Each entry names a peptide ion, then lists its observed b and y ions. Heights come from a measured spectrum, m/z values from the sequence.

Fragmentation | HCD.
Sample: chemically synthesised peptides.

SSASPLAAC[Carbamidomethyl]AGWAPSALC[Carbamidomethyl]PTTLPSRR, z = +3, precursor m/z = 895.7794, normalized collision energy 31
    (175.07,10) (b2)
    (175.12,15) (y1)
    (258.16,2) (y4++)
    (333.14,4) (b4)
    (430.19,2) (b5)
    (464.27,7) (y8++)
    (543.28,2) (b6)
    (544.29,3) (y9++)
    (600.83,2) (y10++)
    (614.31,2) (b7)
    (679.86,2) (y12++)
    (728.39,23) (y13++)
    (763.91,20) (y14++)
    (856.95,9) (y15++)
    (885.46,30) (y16++)
    (920.98,25) (y17++)
    (927.54,3) (y8)
    (1000.99,41) (y18++)
    (1036.51,49) (y19++)
    (1072.03,50) (y20++)
    (1128.57,12) (y21++)
    (1177.10,100) (y22++)
    (1256.11,5) (b25++)
    (1256.13,5) (y24++)
    (1455.77,2) (y13)

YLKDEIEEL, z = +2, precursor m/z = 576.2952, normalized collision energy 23
    (132.10,48) (y1)
    (261.14,28) (y2)
    (277.15,27) (b2)
    (381.71,4) (b6++)
    (390.19,11) (y3)
    (405.25,2) (b3)
    (446.23,19) (b7++)
    (503.27,2) (y4)
    (510.75,50) (b8++)
    (520.28,3) (b4)
    (649.32,15) (b5)
    (762.40,48) (b6)
    (875.44,53) (y7)
    (891.45,100) (b7)
    (988.52,9) (y8)
    (1020.49,81) (b8)

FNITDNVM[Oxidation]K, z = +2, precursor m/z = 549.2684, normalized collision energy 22
    (147.11,9) (y1)
    (262.12,100) (b2)
    (294.15,7) (y2)
    (375.20,19) (b3)
    (393.22,3) (y3)
    (418.71,7) (y7++)
    (475.73,4) (y8++)
    (476.25,7) (b4)
    (507.26,9) (y4)
    (591.28,2) (b5)
    (622.29,31) (y5)
    (723.33,96) (y6)
    (836.42,69) (y7)
    (950.46,12) (y8)
    (951.42,6) (b8)

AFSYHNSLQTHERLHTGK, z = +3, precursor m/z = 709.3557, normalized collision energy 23
    (147.11,9) (y1)
    (204.13,17) (y2)
    (219.11,20) (b2)
    (305.18,23) (y3)
    (306.14,15) (b3)
    (603.82,11) (y10++)
    (606.27,11) (b5)
    (708.32,9) (b12++)
    (720.31,9) (b6)
    (760.90,67) (y13++)
    (829.43,100) (y14++)
    (910.96,29) (y15++)
    (911.44,38) (b15++)
    (954.48,97) (y16++)
    (961.97,9) (b16++)
    (990.48,11) (b17++)

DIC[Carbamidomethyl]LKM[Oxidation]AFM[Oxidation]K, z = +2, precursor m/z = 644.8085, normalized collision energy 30
    (147.11,65) (y1)
    (229.12,33) (b2)
    (294.15,37) (y2)
    (389.15,89) (b3)
    (441.22,11) (y3)
    (502.23,14) (b4)
    (512.25,18) (y4)
    (530.75,100) (y8++)
    (587.30,68) (y9++)
    (630.33,9) (b5)
    (659.29,24) (y5)
    (787.38,45) (y6)
    (900.47,35) (y7)
    (995.47,18) (b8)
    (1060.50,31) (y8)

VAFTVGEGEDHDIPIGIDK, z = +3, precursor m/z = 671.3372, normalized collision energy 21
    (147.11,1) (y1)
    (171.11,36) (b2)
    (262.14,2) (y2)
    (318.18,12) (b3)
    (321.69,1) (y6++)
    (419.23,13) (b4)
    (432.25,1) (y4)
    (518.30,9) (b5)
    (561.79,1) (y10++)
    (626.31,1) (y11++)
    (642.38,7) (y6)
    (654.83,9) (y12++)
    (685.81,1) (b13++)
    (704.36,1) (b7)
    (719.35,7) (y13++)
    (747.86,87) (y14++)
    (755.47,1) (y7)
    (797.39,48) (y15++)
    (847.92,60) (y16++)
    (921.45,100) (y17++)
    (956.97,26) (y18++)